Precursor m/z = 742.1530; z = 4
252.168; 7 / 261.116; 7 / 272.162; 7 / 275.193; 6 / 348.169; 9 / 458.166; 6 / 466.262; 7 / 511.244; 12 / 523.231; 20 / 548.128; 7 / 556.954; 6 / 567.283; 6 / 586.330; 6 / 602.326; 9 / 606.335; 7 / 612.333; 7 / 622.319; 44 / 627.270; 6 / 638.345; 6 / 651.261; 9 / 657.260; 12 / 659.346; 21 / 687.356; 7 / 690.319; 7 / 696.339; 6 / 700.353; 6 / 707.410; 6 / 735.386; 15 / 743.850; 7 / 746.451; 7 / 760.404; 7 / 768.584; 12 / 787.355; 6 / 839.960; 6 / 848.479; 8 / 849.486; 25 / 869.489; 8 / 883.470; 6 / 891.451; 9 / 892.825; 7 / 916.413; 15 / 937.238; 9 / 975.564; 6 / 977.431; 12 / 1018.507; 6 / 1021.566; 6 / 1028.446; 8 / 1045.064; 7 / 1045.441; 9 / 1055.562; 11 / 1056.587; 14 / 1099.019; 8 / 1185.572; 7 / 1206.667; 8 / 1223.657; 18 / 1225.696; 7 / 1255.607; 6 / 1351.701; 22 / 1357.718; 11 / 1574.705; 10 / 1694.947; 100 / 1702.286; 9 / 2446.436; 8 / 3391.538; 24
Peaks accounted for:
1694.947  y15+
622.319  internal PPGLQE
1223.657  y11+
916.413  b8+
657.260  b6-H2O+
1055.562  y9+
1028.446  b9-NH3+
612.333  y11++
638.345  internal PGLQEL
Best match: EFM(ox)PPGLQELIPFVKPAPIEQEPSKK, about even, 60%
Measured neutral mass: 2964.583 Da

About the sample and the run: Sample from Homo sapiens. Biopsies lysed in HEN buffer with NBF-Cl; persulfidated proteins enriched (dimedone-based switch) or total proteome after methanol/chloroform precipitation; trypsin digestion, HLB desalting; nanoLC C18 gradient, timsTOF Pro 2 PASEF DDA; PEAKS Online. Cleavage enzyme: trypsin. Data acquired on timsTOF Pro 2.